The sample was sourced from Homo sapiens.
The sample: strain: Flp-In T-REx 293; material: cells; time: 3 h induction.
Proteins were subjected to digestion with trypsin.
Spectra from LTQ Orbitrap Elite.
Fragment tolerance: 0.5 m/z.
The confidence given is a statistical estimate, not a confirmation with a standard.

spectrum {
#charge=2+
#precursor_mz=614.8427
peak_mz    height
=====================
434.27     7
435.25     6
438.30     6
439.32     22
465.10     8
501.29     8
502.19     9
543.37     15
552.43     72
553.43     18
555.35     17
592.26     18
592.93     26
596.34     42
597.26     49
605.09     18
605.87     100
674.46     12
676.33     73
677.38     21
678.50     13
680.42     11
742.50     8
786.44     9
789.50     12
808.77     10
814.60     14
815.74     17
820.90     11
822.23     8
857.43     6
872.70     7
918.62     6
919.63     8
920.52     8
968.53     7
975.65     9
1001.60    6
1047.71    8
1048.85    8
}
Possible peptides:
* FLFGLVNQER[+6.0201] - 98%
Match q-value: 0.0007 | Protein's organism: Homo sapiens | Residues the ladder does not order: F1-L2, F3-G4, L5-V6, E9-R10
Matched peaks: 605.87 prec-H2O++; 552.43 y4+; 553.43 y4+ isotope; 465.10 b4+; 919.63 b8+; 968.53 y8+; 438.30 y3+